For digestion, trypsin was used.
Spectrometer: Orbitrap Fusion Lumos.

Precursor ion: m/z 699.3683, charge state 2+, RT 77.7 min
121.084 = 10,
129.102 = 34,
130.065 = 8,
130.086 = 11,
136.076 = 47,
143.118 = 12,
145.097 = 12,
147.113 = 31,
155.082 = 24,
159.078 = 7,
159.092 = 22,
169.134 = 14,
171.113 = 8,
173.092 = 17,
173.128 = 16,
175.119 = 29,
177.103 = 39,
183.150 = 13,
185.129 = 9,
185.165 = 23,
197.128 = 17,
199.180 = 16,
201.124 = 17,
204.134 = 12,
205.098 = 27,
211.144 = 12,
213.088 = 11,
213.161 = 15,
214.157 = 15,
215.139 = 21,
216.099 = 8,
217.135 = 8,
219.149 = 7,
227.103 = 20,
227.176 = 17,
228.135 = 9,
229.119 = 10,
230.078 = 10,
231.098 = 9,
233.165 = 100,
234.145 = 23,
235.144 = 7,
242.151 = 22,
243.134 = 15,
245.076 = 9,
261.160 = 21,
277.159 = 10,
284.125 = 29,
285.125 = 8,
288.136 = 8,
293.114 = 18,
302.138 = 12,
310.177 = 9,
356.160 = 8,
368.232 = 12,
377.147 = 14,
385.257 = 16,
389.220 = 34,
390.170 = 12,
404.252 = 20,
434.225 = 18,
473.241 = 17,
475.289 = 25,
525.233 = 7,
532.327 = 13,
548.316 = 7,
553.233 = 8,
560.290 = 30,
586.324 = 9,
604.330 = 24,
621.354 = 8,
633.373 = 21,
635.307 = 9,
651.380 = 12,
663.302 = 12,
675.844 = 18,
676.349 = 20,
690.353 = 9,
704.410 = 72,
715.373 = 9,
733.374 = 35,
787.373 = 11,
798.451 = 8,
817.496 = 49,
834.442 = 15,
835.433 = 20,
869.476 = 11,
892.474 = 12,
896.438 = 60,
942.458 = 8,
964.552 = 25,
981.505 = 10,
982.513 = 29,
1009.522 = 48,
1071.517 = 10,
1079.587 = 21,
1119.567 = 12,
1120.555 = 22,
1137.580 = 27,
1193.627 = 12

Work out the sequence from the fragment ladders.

The precursor appears at m/z 699.3683 with charge 2+; its neutral mass is 1396.722 Da.

y ladder, starting at 19.018 for water plus a proton, read from the C-terminus:
y1 147.113: +128.095 = K
y2 234.145: +87.032 = S
y4 404.252: +170.107 = possibly A + V, or G + L/I
y5 475.289: +71.037 = A
y6 604.330: +129.041 = E
y7 733.374: +129.044 = E
y8 896.438: +163.064 = Y
y9 1009.522: +113.084 = L/I
y10 1137.580: +128.058 = Q
Subtract the last y ion from the whole peptide (MH+): 260.15 = possibly F + L/I

b series, reading in from the N-terminus, initial value a proton (1.007):
b2 261.160: +260.153 = possibly F + L/I
b3 389.220: +128.060 = Q

What the steps support is {260.153}QLYEEA{170.107}SK; they leave the rest open. L stands for leucine or isoleucine, which have the same mass.

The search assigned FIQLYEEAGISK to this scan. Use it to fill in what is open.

260.153: FI, 260.152 by calculation
170.107: GI, 170.106 by calculation
The whole peptide comes to 1396.724 Da, against 1396.722 measured.

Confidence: confident, 99%
Annotation: 129.102 y1-18; 130.086 y1-17; 136.076 imm(Y); 147.113 y1; 233.165 a2; 234.145 y2; 242.151 AGI internal; 261.160 b2; 389.220 b3; 404.252 y4; 475.289 y5; 560.290 y10-18(2+); 586.324 y6-18; 604.330 y6; 733.374 y7; 896.438 y8; 1009.522 y9; 1119.567 y10-18; 1120.555 y10-17; 1137.580 y10